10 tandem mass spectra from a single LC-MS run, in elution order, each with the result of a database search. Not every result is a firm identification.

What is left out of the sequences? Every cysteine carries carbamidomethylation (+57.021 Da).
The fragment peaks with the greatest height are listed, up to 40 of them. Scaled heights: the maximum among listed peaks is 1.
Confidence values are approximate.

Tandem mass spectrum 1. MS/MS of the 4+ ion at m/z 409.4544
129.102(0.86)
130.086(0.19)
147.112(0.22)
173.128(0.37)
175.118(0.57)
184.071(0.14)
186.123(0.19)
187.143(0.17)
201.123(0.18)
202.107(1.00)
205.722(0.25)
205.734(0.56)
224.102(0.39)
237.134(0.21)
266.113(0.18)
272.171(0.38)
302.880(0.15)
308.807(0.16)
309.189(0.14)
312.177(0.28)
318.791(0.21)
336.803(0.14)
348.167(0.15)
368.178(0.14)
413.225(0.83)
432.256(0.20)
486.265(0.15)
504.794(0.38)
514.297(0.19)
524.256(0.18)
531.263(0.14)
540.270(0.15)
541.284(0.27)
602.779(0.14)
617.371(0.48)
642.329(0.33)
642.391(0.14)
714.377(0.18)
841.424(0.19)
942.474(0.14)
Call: NNVEVHTAQTQTHR
Conf.: almost certain
Next best: none
Modified residues: none
Bond coverage: 8 of 13
Specificity: one end was not made by the enzyme
Stretches of unproven order: N1-V5, A8-Q9
Peak labels: 413.23: y3 | 175.12: y1 | 642.33: y5 | 312.18: y2 | 541.28: y4 | 841.42: y7 | 524.26: y4-NH3 | 540.27: y9²⁺ | 942.47: y8 | 531.26: y9-H2O²⁺

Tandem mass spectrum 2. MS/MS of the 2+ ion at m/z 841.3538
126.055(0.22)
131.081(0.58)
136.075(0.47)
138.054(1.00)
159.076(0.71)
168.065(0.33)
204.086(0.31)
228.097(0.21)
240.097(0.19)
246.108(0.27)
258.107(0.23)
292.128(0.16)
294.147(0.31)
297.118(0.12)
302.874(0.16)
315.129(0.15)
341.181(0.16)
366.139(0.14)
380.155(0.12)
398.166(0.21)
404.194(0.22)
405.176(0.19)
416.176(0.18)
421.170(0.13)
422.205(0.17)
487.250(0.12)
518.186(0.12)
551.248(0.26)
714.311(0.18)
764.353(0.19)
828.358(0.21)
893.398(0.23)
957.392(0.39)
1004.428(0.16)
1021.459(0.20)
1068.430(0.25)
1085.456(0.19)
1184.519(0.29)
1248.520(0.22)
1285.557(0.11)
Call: SASSTYQENYEQM[Oxidation]K
Conf.: almost certain
Next best: none
Modified residues: oxidation on M13
Bond coverage: 10 of 13
Specificity: one end was not made by the enzyme
Stretches of unproven order: S1-A2, S4-T5, M13-K14
Peak labels: 159.08: b2 | 131.08: a2 | 136.08: Y immonium | 957.39: y7 | 294.15: y2 | 1184.52: y9-CH4SO | 246.11: b3 | 551.25: y4 | 1068.43: y8-NH3 | 893.40: y7-CH4SO | 258.11: internal QE | 404.19: y3-H2O | 1248.52: y9 | 828.36: y6 | 228.10: b3-H2O | 1021.46: y8-CH4SO | 1085.46: y8 | 405.18: y3-NH3 | 240.10: internal QE-H2O | 764.35: y6-CH4SO | 416.18: b5-H2O | 714.31: y5 | 422.21: y3 | 292.13: internal YQ | 315.13: b4-H2O | 421.17: internal YQE | 487.25: y4-CH4SO

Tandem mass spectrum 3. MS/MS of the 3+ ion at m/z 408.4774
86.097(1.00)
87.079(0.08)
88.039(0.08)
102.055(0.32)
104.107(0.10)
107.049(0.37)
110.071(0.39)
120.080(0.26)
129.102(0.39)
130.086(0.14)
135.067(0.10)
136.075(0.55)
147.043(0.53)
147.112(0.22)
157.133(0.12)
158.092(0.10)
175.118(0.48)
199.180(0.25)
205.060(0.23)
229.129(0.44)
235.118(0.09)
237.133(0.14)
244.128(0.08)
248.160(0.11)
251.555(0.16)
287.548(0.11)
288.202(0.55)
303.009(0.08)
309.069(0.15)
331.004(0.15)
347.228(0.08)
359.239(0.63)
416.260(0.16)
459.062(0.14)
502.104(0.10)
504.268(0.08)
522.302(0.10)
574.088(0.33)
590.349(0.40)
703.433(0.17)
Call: M[Oxidation]EQDEYALR and an iron(III) ion in place of three protons (+52.911 Da), position not fixed by the fragments
Conf.: highly likely
Next best: none
Peak labels: 86.10: L/I immonium | 359.24: y3 | 288.20: y2 | 136.08: Y immonium | 175.12: y1 | 102.06: E immonium | 158.09: y1-NH3 | 522.30: y4 | 88.04: D immonium

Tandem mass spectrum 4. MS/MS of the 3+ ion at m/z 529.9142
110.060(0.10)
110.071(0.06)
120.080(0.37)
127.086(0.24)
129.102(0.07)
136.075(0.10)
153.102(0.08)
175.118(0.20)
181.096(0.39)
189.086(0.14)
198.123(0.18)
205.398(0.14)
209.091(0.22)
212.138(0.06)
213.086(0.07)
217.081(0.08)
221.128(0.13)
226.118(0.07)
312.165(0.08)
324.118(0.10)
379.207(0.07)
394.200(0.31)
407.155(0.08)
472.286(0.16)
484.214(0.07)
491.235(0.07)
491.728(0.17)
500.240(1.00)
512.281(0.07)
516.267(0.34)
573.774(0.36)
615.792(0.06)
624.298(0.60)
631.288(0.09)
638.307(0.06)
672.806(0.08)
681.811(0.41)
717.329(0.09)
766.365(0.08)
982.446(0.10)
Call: [Delta:H(2)C(2)]-QADTFPDRDHFGR
Conf.: more likely than not
Next best: none
Peak labels: 500.24: y8²⁺ | 624.30: y10²⁺ | 681.81: y11²⁺ | 120.08: F immonium | 573.77: y9²⁺ | 516.27: y4 | 394.20: y6²⁺ | 127.09: a1 | 209.09: b2-NH3 | 175.12: y1 | 198.12: a2 | 491.73: y8-NH3²⁺ | 189.09: internal DT-CO | 324.12: b3-NH3 | 982.45: y8-NH3 | 717.33: y12²⁺ | 631.29: y5 | 672.81: y11-H2O²⁺ | 217.08: internal DT | 484.21: internal PDRD | 379.21: y3 | 226.12: b2 | 213.09: internal PD | 491.24: y8-H2O²⁺ | 110.07: H immonium

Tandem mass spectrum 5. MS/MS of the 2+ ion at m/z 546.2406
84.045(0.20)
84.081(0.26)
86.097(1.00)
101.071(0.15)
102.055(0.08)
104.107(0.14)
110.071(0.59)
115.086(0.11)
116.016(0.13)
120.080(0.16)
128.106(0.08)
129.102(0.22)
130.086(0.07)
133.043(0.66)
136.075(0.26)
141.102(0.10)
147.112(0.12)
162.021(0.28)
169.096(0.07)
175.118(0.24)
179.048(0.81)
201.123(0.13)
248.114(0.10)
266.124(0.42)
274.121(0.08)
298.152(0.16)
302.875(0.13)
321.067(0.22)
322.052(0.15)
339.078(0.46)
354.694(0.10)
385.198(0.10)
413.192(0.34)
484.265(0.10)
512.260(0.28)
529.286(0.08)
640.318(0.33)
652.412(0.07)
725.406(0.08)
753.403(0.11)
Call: GAHFVQLCC
Conf.: almost certain
Next best: none
Modified residues: only the fixed ones
Bond coverage: 6 of 8
Specificity: one end was not made by the enzyme
Stretches of unproven order: G1-H3
Peak labels: 86.10: L/I immonium | 179.05: y1 | 133.04: C(cam) immonium | 110.07: H immonium | 339.08: y2 | 266.12: b3 | 413.19: b4 | 640.32: b6 | 512.26: b5 | 321.07: y2-H2O | 84.05: Q-NH3 immonium | 120.08: F immonium | 101.07: a2 | 753.40: b7 | 385.20: a4 | 248.11: b3-H2O | 484.27: a5 | 274.12: internal LC | 725.41: a7

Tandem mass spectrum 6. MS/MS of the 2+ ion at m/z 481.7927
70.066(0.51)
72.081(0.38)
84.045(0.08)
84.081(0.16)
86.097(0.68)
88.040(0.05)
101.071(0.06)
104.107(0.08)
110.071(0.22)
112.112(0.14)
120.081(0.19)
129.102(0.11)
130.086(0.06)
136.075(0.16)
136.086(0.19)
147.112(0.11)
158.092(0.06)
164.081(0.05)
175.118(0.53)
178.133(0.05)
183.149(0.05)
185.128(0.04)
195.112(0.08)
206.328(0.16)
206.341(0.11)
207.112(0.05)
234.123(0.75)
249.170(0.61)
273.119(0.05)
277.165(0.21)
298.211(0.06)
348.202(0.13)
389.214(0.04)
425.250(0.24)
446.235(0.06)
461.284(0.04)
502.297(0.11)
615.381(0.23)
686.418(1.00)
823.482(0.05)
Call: [Delta:H(2)C(2)]-IHALLVDR
Conf.: more likely than not
Next best: none
Peak labels: 686.42: y6 | 86.10: L/I immonium | 249.17: a2 | 175.12: y1 | 72.08: V immonium | 615.38: y5 | 110.07: H immonium | 277.17: b2 | 112.11: a1 | 348.20: b3 | 502.30: y4 | 158.09: y1-NH3 | 298.21: internal ALL | 823.48: y7 | 273.12: y2-NH3 | 88.04: D immonium | 389.21: y3 | 461.28: b4 | 185.13: internal AL

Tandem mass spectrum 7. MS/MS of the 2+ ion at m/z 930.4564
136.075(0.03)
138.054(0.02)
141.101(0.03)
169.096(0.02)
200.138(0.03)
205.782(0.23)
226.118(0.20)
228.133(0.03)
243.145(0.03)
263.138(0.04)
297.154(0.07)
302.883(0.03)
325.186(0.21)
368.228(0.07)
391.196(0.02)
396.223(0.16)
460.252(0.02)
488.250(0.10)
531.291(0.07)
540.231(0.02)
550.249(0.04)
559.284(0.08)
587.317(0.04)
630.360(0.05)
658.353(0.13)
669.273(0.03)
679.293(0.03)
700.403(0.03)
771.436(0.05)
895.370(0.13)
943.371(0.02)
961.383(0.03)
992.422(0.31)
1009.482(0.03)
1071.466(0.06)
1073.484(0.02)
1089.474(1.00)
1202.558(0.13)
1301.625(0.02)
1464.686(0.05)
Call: APQVYVLPPPEEEM[Dioxidation]TK
Conf.: highly likely
Next best: none
Modified residues: dioxidation on M14
Bond coverage: 10 of 15
Stretches of unproven order: A1-P2, P10-E11, E13-K16
Peak labels: 1089.47: y9 | 992.42: y8 | 325.19: internal PQV | 226.12: internal PQ | 396.22: b4 | 895.37: y7 | 658.35: b6 | 1202.56: y10 | 488.25: internal PQVY | 559.28: b5 | 297.15: b3 | 531.29: a5 | 368.23: a4 | 1071.47: y9-H2O | 630.36: a6 | 1464.69: y12 | 771.44: b7 | 550.25: internal PPPEE | 587.32: internal PQVYV | 263.14: internal VY | 141.10: a2 | 700.40: internal PQVYVL | 679.29: internal PPPEEE | 200.14: internal QV-CO | 669.27: y5 | 136.08: Y immonium | 228.13: internal QV | 540.23: y4 | 391.20: internal QVY | 1301.63: y11 | 169.10: b2

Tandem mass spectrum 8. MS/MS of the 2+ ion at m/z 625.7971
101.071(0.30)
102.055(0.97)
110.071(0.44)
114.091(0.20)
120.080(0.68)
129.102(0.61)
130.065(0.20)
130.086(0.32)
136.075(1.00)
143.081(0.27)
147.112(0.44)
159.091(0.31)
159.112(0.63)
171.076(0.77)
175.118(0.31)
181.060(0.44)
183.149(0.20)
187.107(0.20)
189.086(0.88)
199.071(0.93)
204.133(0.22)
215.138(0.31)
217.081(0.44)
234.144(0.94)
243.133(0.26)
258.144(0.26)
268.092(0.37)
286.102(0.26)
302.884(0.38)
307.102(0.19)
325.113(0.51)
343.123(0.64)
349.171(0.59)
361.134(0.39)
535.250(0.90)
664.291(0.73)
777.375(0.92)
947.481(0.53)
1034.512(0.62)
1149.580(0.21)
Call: [Acetyl]-SSSGLLEWDSK
Conf.: highly likely
Next best: none
Modified residues: acetylation on the N-terminus
Bond coverage: 9 of 10
Stretches of unproven order: S1-S2
Peak labels: 102.06: a1 | 234.14: y2 | 199.07: b2-H2O | 777.38: y6 | 535.25: y4 | 189.09: a2 | 664.29: y5 | 343.12: b4-H2O | 1034.51: y9 | 129.10: y1-H2O | 349.17: y3 | 947.48: y8 | 217.08: b2 | 147.11: y1 | 361.13: b4 | 130.09: y1-NH3 | 159.09: W immonium | 215.14: internal LE-CO | 243.13: internal LE | 258.14: internal SGL | 286.10: b3-H2O

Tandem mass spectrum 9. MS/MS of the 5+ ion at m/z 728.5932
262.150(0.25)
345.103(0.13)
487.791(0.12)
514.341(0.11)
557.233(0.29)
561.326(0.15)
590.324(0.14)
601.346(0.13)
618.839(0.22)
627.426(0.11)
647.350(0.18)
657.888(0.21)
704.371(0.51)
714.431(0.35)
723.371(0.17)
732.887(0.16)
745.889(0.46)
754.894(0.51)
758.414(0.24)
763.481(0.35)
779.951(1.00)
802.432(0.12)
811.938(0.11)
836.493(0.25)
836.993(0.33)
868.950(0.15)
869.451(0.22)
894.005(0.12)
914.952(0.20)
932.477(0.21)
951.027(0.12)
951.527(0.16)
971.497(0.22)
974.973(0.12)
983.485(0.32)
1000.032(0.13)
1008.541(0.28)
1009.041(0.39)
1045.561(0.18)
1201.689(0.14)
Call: DPMNRMEIFRLNTIPLFVQLLYSSVENIQR as its M+2 isotope
Conf.: less likely
Next best: none
Peak labels: 1008.54: y25³⁺ | 758.41: y6 | 971.50: b16²⁺ | 932.48: y8 | 914.95: b15²⁺

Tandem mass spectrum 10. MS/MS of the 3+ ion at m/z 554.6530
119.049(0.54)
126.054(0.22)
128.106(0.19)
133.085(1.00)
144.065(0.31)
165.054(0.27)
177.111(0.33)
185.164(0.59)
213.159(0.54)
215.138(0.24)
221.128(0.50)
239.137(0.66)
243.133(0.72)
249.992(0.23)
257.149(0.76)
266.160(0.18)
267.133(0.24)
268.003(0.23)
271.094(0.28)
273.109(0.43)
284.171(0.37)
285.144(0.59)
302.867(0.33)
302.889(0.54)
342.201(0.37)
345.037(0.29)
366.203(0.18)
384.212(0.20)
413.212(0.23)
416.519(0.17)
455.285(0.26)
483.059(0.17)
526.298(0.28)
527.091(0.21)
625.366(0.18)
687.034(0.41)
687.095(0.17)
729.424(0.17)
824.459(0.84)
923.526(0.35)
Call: [Acetyl]-EIVLELVAQVLEHK
Conf.: more likely than not
Next best: none
Peak labels: 824.46: y7 | 257.15: a2 | 285.14: b2 | 284.17: y2 | 342.20: internal VLE | 923.53: y8 | 144.07: a1 | 526.30: y4 | 455.29: internal IVLE | 267.13: b2-H2O | 413.21: y3 | 384.21: b3 | 625.37: y5 | 266.16: y2-H2O | 366.20: b3-H2O

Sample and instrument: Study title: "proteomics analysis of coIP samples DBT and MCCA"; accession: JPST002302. Organism(s): Mus musculus. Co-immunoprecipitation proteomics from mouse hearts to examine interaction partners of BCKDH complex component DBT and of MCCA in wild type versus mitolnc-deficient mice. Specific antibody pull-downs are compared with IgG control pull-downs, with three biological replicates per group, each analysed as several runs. The proteins were cleaved with trypsin. Precursors were fragmented using HCD; instrument: Q Exactive.